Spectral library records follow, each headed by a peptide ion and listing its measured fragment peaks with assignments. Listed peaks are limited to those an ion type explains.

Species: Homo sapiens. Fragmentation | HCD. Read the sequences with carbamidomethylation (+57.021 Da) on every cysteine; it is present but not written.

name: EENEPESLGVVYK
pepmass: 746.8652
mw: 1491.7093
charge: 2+
peak_mz: [1234.652, 991.553, 765.455, 678.422, 583.316, 565.339, 502.181, 484.172, 409.246, 373.139, 355.127, 310.176, 259.094, 244.094, 241.083, 227.104, 226.084, 147.113]
intensity: [4, 100, 12, 4, 2, 21, 13, 14, 16, 2, 39, 16, 3, 24, 13, 4, 25, 3]
ann: ["y11", "y9", "y7", "y6", "int PESLGV", "y5", "b4", "b4-H2O", "y3", "b3", "b3-H2O", "y2", "b2", "int EN", "b2-H2O", "int EP", "int EN-H2O", "y1"]
Estimated probability: 99%